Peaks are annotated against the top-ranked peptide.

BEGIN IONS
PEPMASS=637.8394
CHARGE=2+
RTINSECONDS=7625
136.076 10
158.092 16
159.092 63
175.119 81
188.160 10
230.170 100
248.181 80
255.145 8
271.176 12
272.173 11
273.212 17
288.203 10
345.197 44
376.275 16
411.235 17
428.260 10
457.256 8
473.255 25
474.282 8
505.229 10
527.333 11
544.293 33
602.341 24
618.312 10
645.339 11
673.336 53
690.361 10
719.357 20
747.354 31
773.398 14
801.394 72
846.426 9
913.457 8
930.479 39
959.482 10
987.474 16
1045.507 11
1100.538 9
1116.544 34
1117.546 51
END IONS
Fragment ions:
intact tag	230.17
y1	175.12
b5	801.39
imm W	159.09
b4	673.34
b1	345.20
y7	930.48
b3	544.29
b2	473.26
y4	602.34
b6	987.47
y1-NH3	158.09
a5	773.40
y2-NH3	271.18
a4	645.34
a6	959.48
y2	288.20
y3-NH3	457.26
y7-NH3	913.46
y3	474.28
Best hit: [+229.1629]-DQAEQWLR - very high, 99%
Modifications: a TMT 6/10/11-plex tag on the N-terminus | Chemical formula: C53[13C]4H88N15[15N]O17 | Theoretical neutral mass: 1273.6618 Da | Precursor mass error: +1.9 ppm | Bonds covered: 7 of 7 | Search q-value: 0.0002 | Organism: Homo sapiens

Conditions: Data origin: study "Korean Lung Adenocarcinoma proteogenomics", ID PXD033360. Derived from Homo sapiens. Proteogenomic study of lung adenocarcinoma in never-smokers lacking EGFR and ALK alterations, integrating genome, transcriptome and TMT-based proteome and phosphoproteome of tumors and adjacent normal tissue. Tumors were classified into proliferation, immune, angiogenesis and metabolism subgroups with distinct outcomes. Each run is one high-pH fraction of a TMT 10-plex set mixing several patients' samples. Recorded for this sample: material: lung tissue; clinical group: never-smoker lung adenocarcinoma without EGFR or ALK alteration; extract: tryptic peptides, high-pH reversed-phase fraction, global proteome; fraction: 1. The peptides result from digestion with trypsin. The instrument in this experiment was Q Exactive; ions were fragmented by HCD.